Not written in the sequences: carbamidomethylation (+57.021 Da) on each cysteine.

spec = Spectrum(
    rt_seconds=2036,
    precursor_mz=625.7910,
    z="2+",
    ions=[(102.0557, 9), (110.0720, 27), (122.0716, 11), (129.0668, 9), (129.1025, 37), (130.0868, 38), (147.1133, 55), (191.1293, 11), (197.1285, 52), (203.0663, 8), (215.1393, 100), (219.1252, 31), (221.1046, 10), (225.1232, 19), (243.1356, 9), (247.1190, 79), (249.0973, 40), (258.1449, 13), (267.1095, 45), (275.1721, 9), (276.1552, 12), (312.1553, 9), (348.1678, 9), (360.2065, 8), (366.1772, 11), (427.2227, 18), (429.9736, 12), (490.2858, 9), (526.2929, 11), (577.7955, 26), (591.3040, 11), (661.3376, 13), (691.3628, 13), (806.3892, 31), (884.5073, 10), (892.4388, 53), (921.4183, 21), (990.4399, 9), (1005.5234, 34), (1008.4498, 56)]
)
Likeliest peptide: ELSDDNSTIEK
Conf.: 99%
Modifications: none | Formula: C50H83N13O24 | Calculated mass: 1249.5674 Da | Mass error: +0.0 ppm | Matched intensity: 45% | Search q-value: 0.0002 | Neutral mass: 1249.567 Da | Stretches of unproven order: E1-L2, N6-S7, T8-I9
Ion assignments:
a2: 215.1393
y9: 1008.4498
y1: 147.1133
y1-NH3: 130.0868
y1-H2O: 129.1025
y7: 806.3892
y8: 921.4183
b2-H2O: 225.1232
y2-H2O: 258.1449
y6: 691.3628
y2: 276.1552
b3-H2O: 312.1553
b2: 243.1356
y4: 490.2858
a1: 102.0557
y9-H2O: 990.4399
int. SD: 203.0663

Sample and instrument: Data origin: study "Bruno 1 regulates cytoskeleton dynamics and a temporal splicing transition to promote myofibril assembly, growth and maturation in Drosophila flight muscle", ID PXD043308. Species sampled: Drosophila melanogaster. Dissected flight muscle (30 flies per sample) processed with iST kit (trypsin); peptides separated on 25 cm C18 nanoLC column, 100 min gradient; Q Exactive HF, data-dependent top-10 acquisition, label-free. Enzyme: trypsin. Fragmentation was carried out by HCD, with Q Exactive HF as the instrument.